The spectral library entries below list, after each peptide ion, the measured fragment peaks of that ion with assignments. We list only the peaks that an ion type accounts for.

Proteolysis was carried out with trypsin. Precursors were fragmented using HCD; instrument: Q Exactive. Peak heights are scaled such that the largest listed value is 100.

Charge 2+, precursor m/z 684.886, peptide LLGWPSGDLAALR
143.117:5.0 = LG-CO internal
157.133:5.1 = LA-CO internal
159.091:27.5 = Imm-W
171.112:3.8 = LG internal
175.118:12.9 = y1
185.128:5.4 = LA internal
199.180:21.6 = a2
227.174:15.2 = b2
284.195:16.0 = b3
288.203:4.8 = y2
430.277:3.2 = y4
442.279:20.9 = a4
450.248:20.3 = y9^2
470.274:6.1 = b4
543.284:2.9 = y10^2
543.362:5.2 = y5
715.407:3.2 = y7
802.446:6.0 = y8
899.490:100.0 = y9
1010.532:2.9 = b10
1142.587:13.1 = y11
Estimated probability: 99%

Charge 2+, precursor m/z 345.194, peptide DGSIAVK
60.045:2.9 = Imm-S
72.081:15.1 = Imm-V
84.081:7.8 = Imm-K-NH3
86.097:100.0 = Imm-L/I
88.040:15.4 = a1
129.102:10.2 = y1-H2O
130.086:9.8 = y1-NH3
143.117:6.1 = AV-CO internal
145.060:11.5 = a2
147.112:24.9 = y1
157.133:5.9 = IA-CO internal
171.112:5.3 = AV internal
173.055:10.3 = b2
173.128:4.3 = SI-CO internal
183.112:4.4 = SI-H2O internal
185.127:5.0 = IA internal
201.122:5.5 = SI internal
215.654:1.4 = y4^2
242.076:2.6 = b3-H2O
246.180:8.6 = y2
258.144:2.7 = GSI internal
260.086:3.9 = b3
272.161:3.0 = SIA internal
278.675:2.7 = y6-H2O^2
317.216:17.8 = y3
355.160:1.3 = b4-H2O
430.301:9.2 = y4
517.332:8.0 = y5
574.353:4.8 = y6
Estimated probability: 99%